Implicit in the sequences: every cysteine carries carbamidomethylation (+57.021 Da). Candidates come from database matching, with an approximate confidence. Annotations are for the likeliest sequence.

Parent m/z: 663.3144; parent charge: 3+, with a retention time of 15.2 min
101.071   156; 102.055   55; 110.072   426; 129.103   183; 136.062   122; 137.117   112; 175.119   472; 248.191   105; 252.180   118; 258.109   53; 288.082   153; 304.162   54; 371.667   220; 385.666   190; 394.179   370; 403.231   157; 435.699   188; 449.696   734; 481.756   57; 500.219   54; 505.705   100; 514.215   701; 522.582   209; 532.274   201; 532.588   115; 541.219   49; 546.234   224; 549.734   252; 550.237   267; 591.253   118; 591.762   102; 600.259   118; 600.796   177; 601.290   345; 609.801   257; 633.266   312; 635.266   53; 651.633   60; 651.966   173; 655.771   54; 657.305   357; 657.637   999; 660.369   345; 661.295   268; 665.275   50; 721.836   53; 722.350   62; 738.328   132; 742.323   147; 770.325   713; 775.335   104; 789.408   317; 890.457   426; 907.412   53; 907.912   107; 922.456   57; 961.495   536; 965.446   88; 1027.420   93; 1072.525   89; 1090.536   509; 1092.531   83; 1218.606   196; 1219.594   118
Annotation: y1 = 175.12 | y2 = 304.16 | y3 = 403.23 | y4 = 532.27 | y5 = 660.37 | y6 = 789.41 | y7 = 890.46 | y8 = 961.50 | y9 = 1090.54 | y10 = 1218.61 | y10^2 = 609.80 | b4 = 546.23 | b5 = 633.27 | b6 = 770.33 | b6^2 = 385.67 | b7^2 = 449.70 | b8 = 1027.42 | b8^2 = 514.22 | b9^2 = 549.73 | b10^2 = 600.26 | b15^2 = 907.41 | y9-H2O = 1072.53 | y10-H2O^2 = 600.80 | y10-NH3^2 = 601.29 | b8-NH3^2 = 505.71 | b9-NH3^2 = 541.22 | b10-H2O^2 = 591.25 | b11-H2O^2 = 655.77 | precursor-H2O^3 = 657.31 | precursor-NH3^3 = 657.64 | int. QE = 258.11 | Imm-Q = 101.07 | Imm-E = 102.06 | Imm-H = 110.07 | b9^2 M+1 = 550.24 | b15^2 M+1 = 907.91
Interpretation: RMEESHQEATEKEVER (fairly confident)
Mods: none; Molecular formula: C79H130N26O32S; Matched intensity: 74%; Source protein: Non-structural maintenance of chromosomes element 4 homolog A (NSMCE4A, Q9NXX6); Protein's organism: Homo sapiens; Precursor neutral mass: 1986.921 Da; Order not fixed by the main ion series: R1-E4

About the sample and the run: The specimen is from Homo sapiens. Protein digestion was performed with trypsin. The spectra were recorded with HCD fragmentation.